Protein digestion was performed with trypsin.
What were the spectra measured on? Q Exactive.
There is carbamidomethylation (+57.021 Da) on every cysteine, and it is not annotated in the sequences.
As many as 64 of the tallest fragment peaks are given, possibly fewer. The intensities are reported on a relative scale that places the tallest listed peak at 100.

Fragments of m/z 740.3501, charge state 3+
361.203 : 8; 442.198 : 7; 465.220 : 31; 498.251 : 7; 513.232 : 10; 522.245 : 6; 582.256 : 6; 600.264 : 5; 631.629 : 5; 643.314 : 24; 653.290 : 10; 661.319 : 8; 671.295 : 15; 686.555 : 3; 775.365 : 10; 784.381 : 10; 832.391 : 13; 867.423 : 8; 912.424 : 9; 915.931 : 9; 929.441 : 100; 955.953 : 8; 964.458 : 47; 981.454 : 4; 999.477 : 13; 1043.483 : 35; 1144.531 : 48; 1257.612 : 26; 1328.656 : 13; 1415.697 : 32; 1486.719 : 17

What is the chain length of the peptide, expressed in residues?
Peptide length = 21 residues.

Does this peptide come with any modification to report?
No, there is none to report.

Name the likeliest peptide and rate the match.
GYAPGSAEASALTNPGNYHWR
Match confidence: 99%
Runners-up: none found

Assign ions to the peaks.
y2 = 361.20, y3 = 498.25, y4 = 661.32, y5 = 775.37, y6 = 832.39, y7 = 929.44, y7++ = 465.22, y8 = 1043.48, y8++ = 522.25, y9 = 1144.53, y10 = 1257.61, y11 = 1328.66, y12 = 1415.70, y13 = 1486.72, y17++ = 915.93, y18++ = 964.46, y4-H2O = 643.31, y7-NH3 = 912.42, y18-NH3++ = 955.95, internal-PGSAEA = 513.23

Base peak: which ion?
The ion at m/z 929.441 is y7, corresponding to the last 7 residues (PGNYHWR), charge 1+.